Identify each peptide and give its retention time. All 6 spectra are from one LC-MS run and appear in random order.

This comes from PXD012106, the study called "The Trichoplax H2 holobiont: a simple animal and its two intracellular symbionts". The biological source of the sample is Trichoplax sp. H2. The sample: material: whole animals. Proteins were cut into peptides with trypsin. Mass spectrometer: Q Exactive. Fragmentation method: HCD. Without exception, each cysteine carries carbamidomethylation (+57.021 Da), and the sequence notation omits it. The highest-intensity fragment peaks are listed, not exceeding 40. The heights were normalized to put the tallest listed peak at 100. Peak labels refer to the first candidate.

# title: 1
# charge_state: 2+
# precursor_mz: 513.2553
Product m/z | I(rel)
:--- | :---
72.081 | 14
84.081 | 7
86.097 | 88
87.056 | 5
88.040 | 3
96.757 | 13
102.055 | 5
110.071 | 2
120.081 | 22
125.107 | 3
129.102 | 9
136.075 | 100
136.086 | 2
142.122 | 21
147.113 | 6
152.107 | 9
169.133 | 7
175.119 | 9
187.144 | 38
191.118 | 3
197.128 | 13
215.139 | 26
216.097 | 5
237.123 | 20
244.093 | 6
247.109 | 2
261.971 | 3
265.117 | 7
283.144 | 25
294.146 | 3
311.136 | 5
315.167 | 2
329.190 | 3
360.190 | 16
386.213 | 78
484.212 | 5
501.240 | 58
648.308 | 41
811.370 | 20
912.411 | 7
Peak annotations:
- y1 +R, 175.12
- y3 +PG, 329.19
- y4 +G, 386.21
- y5 +N[Deamidated], 501.24
- y6 +F, 648.31
- y7 +Y, 811.37
- y8 +T, 912.41
- b2 +LT, 215.14
- y5-NH3, 484.21
- b2-H2O, 197.13
- b3-H2O, 360.19
- a2, 187.14
- internal TY-CO, 237.12
- internal TY-H2O, 247.11
- internal TY, 265.12
- internal YF-CO, 283.14
- internal YF, 311.14
- imm(L/I), 86.10
- imm(F), 120.08
- imm(Y), 136.08
Putative peptide: LTYFN[Deamidated]GPGR [99%]
RT (min): 122.2

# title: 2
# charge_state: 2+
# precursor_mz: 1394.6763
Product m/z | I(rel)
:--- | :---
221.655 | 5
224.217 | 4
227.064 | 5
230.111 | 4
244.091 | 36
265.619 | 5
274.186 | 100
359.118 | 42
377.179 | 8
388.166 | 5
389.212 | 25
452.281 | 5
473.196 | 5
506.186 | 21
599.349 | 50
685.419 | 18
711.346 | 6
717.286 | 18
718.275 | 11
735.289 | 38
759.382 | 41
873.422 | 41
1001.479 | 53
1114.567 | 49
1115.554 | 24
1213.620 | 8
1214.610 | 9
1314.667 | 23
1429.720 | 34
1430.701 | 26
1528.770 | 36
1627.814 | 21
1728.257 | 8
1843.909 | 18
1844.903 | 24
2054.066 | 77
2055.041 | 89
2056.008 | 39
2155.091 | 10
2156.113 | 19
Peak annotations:
- y2 +VR, 274.19
- y3 +D, 389.21
- y5 +PI, 599.35
- y6 +C, 759.38
- y7 +N, 873.42
- y8 +Q, 1001.48
- y9 +I, 1114.57
- y10 +V, 1213.62
- y11 +T, 1314.67
- y13 +VD, 1528.77
- y16 +SEV, 1843.91
- y18 +PI, 2054.07
- y19 +T, 2155.09
- b2 +NE, 244.09
- b3 +D, 359.12
- b4 +F, 506.19
- b6 +QT, 735.29
- b2-NH3, 227.06
- b6-H2O, 717.29
- internal QT, 230.11
- internal FQT, 377.18
- y16 13C, 1844.90
- y19 13C, 2156.11
Putative peptide: NEDFQTPISEVVDTVIQNCPIDVR [99%]
RT (min): 414.0

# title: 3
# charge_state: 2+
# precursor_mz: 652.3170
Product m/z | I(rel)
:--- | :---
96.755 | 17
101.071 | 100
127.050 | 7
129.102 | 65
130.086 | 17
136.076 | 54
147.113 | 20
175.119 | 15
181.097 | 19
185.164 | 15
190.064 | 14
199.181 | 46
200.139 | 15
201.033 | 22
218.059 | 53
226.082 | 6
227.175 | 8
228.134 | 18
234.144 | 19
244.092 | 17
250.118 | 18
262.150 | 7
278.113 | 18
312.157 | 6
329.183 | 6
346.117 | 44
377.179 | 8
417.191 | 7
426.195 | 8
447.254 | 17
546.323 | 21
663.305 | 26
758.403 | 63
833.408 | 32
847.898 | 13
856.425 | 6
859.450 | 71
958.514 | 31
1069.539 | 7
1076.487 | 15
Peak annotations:
- y1 +K, 147.11
- y2 +S, 234.14
- y4 +NV, 447.25
- y5 +V, 546.32
- y7 +PD, 758.40
- y8 +T, 859.45
- y9 +V, 958.51
- b2 +GC, 218.06
- b3 +Q, 346.12
- y1-H2O, 129.10
- y1-NH3, 130.09
- y10-NH3, 1069.54
- a2, 190.06
- internal PDV, 312.16
- internal QVT, 329.18
- internal PDVN, 426.20
- imm(Q), 101.07
Putative peptide: GCQVTPDVNVSK [99%]
RT (min): 88.8

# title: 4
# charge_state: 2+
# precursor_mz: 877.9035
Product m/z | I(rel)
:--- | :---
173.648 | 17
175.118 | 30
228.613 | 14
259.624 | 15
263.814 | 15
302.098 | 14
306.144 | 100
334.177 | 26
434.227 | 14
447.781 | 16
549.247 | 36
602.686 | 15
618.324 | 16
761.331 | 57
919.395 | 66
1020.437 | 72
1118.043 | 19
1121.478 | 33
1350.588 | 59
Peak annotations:
- y1 +R, 175.12
- y4 +DCV, 549.25
- y6 +PN[Deamidated], 761.33
- y8 +GT, 919.40
- y9 +T, 1020.44
- y10 +T, 1121.48
- y13 +GTA, 1350.59
- b3 +TGF, 306.14
Putative peptide: TGFVGTATTGTPN[Deamidated]DCVR [98%]
RT (min): 138.5

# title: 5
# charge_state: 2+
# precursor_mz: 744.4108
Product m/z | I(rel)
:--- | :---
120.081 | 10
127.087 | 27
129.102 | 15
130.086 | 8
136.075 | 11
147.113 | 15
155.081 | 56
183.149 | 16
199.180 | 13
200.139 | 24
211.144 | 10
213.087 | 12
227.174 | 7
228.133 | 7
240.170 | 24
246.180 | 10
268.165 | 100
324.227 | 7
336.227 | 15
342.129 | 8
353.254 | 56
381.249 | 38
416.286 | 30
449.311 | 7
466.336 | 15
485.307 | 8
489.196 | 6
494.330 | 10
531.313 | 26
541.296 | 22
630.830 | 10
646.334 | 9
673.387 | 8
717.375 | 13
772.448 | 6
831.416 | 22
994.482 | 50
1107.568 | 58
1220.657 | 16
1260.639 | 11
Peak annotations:
- y1 +K, 147.11
- y2 +V, 246.18
- y4 +GI, 416.29
- y5 +N[Deamidated], 531.31
- y6 +D, 646.33
- y7 +A, 717.38
- y8 +N, 831.42
- y9 +Y, 994.48
- y10 +I, 1107.57
- y11 +I, 1220.66
- b2 +GP, 155.08
- b3 +L, 268.17
- b4 +I, 381.25
- b5 +I, 494.33
- y1-H2O, 129.10
- y1-NH3, 130.09
- a2, 127.09
- a3, 240.17
- a4, 353.25
- a5, 466.34
- internal PL-CO, 183.15
- internal LI-CO, 199.18
- internal PL, 211.14
- internal LI, 227.17
- internal PLI, 324.23
- imm(Y), 136.08
Putative peptide: GPLIIYNADN[Deamidated]GIVK [99%]
RT (min): 233.5

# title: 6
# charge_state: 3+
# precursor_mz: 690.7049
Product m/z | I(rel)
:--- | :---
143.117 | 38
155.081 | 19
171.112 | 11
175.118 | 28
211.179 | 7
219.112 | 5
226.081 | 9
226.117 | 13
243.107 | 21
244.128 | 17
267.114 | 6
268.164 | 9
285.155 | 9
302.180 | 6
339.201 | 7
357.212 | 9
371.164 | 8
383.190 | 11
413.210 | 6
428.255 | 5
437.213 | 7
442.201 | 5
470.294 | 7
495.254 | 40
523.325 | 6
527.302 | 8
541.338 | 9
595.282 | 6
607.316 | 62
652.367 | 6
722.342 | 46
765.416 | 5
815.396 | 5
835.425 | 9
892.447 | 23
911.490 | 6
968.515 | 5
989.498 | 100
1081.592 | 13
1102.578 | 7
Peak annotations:
- y1 +R, 175.12
- y3 +FD, 437.21
- y3++, 219.11
- y5 +GL, 607.32
- y6 +N[Deamidated], 722.34
- y7 +L, 835.43
- y8 +G, 892.45
- y9 +P, 989.50
- y9++, 495.25
- y10 +L, 1102.58
- y14++, 765.42
- b2 +GI, 171.11
- b3 +N, 285.16
- b4 +Q, 413.21
- b9, 968.52
- b10 +L, 1081.59
- b6-NH3, 595.28
- a2, 143.12
- internal PG, 155.08
- internal NQ, 243.11
- internal DK, 244.13
- internal LPG, 268.16
- internal LDK, 357.21
- internal NQQ, 371.16
- internal PGLN[Deamidated], 383.19
- internal NQQA, 442.20
- internal LDKL, 470.29
Putative peptide: GINQQALDKLPGLN[Deamidated]GLFDR [99%]
RT (min): 395.8